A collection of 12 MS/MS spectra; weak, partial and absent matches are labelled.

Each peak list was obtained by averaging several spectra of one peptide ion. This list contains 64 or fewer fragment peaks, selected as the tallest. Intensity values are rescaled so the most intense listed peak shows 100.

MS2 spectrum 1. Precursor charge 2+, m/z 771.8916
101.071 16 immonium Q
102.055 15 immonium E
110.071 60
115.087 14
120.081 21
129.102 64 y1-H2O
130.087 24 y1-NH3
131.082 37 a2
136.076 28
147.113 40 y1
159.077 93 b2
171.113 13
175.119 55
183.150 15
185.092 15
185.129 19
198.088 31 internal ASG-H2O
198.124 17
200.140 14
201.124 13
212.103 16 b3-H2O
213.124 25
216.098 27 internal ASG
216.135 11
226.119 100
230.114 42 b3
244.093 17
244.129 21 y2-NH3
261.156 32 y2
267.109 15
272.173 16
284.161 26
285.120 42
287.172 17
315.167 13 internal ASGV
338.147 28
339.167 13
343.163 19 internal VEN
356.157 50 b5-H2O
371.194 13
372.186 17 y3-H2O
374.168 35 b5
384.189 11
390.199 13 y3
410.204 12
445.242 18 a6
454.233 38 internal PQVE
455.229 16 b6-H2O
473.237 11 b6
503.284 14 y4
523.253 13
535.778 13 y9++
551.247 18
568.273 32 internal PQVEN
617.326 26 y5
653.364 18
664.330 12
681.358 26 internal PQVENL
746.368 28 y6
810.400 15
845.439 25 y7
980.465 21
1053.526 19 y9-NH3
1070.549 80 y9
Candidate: SAASGVPQVENLENK (0.99)
Mods: none
Chemical formula: C64H107N19O25
Calculated monoisotopic mass: 1541.7686 Da

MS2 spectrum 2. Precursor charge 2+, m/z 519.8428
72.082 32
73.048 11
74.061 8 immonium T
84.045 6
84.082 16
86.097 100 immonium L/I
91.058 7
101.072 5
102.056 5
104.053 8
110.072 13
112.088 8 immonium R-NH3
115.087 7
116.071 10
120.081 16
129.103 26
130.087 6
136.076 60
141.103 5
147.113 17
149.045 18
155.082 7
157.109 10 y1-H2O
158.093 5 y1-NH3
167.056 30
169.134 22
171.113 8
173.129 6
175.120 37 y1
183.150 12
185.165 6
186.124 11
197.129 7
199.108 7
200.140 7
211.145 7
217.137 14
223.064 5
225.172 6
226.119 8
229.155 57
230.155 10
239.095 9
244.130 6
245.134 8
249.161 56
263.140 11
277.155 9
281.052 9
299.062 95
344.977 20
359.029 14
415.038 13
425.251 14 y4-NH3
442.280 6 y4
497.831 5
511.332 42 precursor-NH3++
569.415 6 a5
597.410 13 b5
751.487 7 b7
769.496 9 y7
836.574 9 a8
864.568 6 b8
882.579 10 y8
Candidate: RILTIPGLR (0.99)
Mods: none
Chemical formula: C47H87N15O11
Calculated monoisotopic mass: 1037.6709 Da

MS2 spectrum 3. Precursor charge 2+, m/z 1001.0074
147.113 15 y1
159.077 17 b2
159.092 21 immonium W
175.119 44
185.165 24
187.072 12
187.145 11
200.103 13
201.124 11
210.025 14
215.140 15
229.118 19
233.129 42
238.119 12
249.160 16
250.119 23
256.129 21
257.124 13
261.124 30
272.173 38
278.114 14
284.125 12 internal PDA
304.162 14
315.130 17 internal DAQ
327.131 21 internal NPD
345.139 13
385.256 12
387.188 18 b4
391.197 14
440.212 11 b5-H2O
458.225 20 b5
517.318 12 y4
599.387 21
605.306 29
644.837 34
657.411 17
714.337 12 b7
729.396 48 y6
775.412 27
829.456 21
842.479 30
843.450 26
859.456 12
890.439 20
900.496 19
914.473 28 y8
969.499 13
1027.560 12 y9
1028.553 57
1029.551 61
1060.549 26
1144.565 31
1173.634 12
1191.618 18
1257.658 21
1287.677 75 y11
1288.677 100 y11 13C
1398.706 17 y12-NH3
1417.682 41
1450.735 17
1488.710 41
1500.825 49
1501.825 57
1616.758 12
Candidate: SAIDAQQPYIANPDAWLK (0.99)
Mods: none
Chemical formula: C91H137N23O28
Calculated monoisotopic mass: 2000.0003 Da

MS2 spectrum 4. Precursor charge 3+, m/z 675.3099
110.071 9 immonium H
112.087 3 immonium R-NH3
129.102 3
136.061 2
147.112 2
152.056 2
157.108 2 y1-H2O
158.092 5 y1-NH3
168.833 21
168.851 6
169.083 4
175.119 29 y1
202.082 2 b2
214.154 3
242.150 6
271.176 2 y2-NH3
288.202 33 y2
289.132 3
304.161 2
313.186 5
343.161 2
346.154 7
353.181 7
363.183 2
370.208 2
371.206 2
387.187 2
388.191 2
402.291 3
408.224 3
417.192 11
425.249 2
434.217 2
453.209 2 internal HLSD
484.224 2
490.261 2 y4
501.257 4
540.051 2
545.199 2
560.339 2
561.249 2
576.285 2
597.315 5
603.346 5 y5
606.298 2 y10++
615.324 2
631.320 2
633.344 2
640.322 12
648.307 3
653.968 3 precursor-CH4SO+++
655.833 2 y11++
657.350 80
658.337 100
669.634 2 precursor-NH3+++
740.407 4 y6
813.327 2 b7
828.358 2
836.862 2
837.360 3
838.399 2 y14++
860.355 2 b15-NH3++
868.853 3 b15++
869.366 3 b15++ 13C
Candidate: SNM(+15.99)NNHVGYNHHLSDIR (0.99)
Mods: oxidation on M3
Chemical formula: C83H126N30O28S
Calculated monoisotopic mass: 2022.9079 Da

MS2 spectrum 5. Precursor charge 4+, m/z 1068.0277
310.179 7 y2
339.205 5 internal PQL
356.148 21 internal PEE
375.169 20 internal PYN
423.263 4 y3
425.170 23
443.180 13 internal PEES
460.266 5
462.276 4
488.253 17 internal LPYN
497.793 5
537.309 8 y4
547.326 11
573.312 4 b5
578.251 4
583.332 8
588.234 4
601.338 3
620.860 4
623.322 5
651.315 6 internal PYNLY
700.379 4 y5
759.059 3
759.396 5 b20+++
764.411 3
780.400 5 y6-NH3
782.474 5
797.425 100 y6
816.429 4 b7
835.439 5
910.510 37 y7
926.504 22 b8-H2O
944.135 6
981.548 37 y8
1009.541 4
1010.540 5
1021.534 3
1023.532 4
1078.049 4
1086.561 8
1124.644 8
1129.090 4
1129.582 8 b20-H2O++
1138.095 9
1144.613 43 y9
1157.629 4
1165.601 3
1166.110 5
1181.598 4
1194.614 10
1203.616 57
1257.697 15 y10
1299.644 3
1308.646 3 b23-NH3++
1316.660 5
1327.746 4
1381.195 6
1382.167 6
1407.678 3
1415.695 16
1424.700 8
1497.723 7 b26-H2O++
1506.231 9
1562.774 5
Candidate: SFPQLKDKN(+0.98)VAVFDTAFHQTMPEESYLYALPYNLYK (0.80) or SFPQLKDKNVAVFDTAFHQ(+0.98)TMPEESYLYALPYNLYK (0.10)

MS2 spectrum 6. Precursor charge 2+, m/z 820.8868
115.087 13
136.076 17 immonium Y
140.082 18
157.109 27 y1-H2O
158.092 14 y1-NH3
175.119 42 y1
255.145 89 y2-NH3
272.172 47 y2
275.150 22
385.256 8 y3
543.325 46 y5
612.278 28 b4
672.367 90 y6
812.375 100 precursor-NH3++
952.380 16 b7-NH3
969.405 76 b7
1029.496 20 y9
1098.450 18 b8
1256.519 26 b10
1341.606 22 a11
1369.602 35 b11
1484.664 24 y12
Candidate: RYYEQNDESALPR (0.99)
Mods: none
Chemical formula: C70H105N21O25
Calculated monoisotopic mass: 1639.7590 Da

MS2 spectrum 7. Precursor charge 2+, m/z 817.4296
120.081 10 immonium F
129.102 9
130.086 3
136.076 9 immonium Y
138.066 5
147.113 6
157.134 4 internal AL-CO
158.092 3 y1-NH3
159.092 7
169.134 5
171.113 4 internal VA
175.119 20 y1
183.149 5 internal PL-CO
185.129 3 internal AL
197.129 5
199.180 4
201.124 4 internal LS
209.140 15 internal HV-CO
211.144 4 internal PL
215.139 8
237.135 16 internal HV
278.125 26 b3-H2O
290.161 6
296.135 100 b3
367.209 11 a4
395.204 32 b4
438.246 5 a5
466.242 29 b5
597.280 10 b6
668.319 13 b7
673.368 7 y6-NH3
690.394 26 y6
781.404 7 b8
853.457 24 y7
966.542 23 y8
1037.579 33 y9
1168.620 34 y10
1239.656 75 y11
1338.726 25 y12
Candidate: SAHVAMALYPLSAFR (0.99)
Mods: none
Chemical formula: C75H116N20O19S
Calculated monoisotopic mass: 1632.8446 Da

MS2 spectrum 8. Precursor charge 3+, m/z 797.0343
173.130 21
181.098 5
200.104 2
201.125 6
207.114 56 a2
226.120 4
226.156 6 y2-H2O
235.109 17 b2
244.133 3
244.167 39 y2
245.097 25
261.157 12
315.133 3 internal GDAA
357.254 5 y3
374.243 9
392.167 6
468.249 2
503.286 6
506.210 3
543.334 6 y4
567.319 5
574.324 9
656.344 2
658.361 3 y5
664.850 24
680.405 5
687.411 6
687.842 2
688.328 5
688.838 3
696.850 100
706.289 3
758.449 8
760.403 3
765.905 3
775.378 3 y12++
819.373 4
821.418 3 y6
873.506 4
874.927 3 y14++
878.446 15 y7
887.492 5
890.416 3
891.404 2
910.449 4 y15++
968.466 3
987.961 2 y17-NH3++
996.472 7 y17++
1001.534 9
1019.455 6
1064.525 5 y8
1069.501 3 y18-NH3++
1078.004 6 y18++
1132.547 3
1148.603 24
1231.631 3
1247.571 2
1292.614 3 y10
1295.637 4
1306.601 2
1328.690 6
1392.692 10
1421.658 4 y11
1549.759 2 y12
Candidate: SFYGDAAQKENNWGYDWLPK (0.99)
Mods: none
Chemical formula: C111H149N27O33
Calculated monoisotopic mass: 2388.0811 Da

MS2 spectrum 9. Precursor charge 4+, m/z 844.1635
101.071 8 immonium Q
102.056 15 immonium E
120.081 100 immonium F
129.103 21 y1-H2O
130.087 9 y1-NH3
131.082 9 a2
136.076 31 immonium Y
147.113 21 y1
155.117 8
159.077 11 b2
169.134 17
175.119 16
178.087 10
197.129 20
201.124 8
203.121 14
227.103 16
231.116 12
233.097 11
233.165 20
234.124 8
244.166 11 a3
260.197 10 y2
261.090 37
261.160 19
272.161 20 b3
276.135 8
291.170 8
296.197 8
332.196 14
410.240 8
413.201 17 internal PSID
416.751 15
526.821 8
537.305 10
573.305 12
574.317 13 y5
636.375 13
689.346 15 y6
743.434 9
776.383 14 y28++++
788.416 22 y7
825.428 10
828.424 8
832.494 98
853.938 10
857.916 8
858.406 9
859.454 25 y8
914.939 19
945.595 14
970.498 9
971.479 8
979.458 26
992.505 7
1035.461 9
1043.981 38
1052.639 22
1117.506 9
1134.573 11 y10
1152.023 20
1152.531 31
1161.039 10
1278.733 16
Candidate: SALAEAEVEYYDKTSPSIDVAFQAVDQDALK (0.90)
Mods: none
Chemical formula: C149H229N35O54
Calculated monoisotopic mass: 3372.6249 Da

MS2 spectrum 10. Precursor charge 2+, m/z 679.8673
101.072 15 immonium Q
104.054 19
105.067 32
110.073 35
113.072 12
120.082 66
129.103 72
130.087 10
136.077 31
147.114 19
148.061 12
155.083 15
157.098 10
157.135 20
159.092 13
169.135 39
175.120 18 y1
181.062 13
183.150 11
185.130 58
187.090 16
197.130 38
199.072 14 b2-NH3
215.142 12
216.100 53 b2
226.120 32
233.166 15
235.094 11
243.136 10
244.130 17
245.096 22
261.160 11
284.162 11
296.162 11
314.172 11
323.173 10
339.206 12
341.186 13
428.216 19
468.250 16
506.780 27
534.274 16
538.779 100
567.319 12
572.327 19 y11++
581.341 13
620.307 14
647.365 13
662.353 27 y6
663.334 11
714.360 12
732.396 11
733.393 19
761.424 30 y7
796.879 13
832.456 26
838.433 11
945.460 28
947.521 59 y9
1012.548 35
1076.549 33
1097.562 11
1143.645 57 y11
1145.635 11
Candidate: SQPVSVVSELTGR (0.90)
Mods: none
Chemical formula: C57H99N17O21
Calculated monoisotopic mass: 1357.7201 Da

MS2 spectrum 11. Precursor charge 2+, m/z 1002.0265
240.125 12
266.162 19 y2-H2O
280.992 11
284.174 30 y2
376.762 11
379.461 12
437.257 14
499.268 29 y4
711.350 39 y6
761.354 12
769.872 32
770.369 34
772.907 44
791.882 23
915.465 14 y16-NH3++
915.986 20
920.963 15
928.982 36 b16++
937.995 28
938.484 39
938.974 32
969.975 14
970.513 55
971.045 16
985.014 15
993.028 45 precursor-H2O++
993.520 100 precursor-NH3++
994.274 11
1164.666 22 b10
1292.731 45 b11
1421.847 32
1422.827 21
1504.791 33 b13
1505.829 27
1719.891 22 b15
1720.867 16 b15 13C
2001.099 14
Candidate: RKLASLGYQFQPDSQHK (0.90)
Mods: none
Chemical formula: C89H139N27O26
Calculated monoisotopic mass: 2002.0385 Da

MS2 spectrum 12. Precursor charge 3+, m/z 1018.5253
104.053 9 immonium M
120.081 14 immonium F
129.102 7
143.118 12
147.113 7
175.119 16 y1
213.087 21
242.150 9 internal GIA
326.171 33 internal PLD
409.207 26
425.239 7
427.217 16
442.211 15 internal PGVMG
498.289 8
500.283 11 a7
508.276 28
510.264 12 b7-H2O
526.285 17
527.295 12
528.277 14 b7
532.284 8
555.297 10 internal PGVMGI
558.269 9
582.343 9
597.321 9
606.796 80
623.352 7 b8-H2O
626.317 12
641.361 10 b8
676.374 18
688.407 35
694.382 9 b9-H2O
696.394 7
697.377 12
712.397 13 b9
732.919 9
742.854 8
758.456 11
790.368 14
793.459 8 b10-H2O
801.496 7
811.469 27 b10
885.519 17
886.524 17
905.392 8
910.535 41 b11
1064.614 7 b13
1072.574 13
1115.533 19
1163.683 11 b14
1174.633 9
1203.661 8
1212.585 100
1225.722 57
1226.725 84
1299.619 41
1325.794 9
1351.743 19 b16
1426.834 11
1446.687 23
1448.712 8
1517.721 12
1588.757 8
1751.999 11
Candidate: SGVGGGILAVVPGVMGIAAFSPPLDEEGN(+0.98)SVR (0.90)
Mods: deamidation on N29
Chemical formula: C134H217N35O44S
Calculated monoisotopic mass: 3052.5539 Da

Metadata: Taxon: Escherichia coli. Spectra were acquired by HCD fragmentation.